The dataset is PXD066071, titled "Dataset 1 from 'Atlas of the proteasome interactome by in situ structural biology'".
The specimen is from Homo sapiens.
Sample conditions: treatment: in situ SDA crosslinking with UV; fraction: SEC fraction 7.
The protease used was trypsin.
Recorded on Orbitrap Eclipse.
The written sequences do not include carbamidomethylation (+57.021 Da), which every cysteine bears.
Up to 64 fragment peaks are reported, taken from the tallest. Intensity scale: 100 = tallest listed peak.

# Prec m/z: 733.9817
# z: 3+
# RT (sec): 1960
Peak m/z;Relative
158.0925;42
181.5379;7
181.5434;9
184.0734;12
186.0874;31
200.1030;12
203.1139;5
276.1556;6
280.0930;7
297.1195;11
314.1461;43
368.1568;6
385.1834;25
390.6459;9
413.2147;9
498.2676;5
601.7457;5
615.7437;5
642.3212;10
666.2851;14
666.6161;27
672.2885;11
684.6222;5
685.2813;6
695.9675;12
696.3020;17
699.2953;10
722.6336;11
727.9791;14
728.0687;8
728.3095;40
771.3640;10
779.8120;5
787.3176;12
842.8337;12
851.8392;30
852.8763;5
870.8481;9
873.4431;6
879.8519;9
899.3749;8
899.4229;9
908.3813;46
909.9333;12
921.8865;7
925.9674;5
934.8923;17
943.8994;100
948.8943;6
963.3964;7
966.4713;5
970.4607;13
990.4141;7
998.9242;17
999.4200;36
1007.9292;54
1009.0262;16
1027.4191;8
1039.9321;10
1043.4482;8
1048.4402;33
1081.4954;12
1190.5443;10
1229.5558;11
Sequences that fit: {"NAQAIEDMVGYAQETQHEK with a calcium ion in place of two protons (+37.947 Da) (unlocalised)": "90%"}
Observed mass: 2198.923 Da
Assignments:
- a2, 158.0925
- b2, 186.0874
- internal-AQ, 200.1030
- y2, 276.1556
- b3-NH3, 297.1195
- b3, 314.1461
- b4-NH3, 368.1568
- b4, 385.1834
- y3, 413.2147
- b5, 498.2676
- y5, 642.3212
- y17^3, 672.2885
- y18^3, 695.9675
- y18^3+i, 696.3020
- precursor-H2O^3, 727.9791
- precursor-NH3^3, 728.3095
- y6, 771.3640
- y13^2, 787.3176
- y14-H2O^2, 842.8337
- y14^2, 851.8392
- y15-H2O^2, 899.3749
- y7, 899.4229
- y15^2, 908.3813
- y16-H2O^2, 934.8923
- y16^2, 943.8994
- y8, 970.4607
- y17-H2O^2, 998.9242
- y17-NH3^2, 999.4200
- y17^2, 1007.9292
- b18^2, 1027.4191
- y18^2, 1043.4482
- y10, 1190.5443